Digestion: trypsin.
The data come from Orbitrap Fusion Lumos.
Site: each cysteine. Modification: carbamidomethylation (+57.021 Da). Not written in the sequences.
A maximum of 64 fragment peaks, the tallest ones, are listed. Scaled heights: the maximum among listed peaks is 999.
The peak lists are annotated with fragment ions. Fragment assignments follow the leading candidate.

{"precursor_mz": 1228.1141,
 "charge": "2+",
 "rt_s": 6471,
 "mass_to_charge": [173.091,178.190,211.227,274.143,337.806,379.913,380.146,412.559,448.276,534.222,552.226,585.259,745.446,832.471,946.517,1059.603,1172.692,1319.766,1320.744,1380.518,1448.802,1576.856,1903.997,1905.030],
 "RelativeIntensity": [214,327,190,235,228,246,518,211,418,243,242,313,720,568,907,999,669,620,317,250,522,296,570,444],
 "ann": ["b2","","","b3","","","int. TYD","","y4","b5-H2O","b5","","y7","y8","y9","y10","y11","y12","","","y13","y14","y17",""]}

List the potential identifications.
TATYDPETQEFILNSPTVTSIK (confidence 99%)

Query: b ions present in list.
b2, b3 and b5.

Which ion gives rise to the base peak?
The signal at m/z 1059.603 corresponds to y10, namely the last 10 residues (LNSPTVTSIK), charge 1+.

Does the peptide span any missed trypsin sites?
Missed cleavages: none.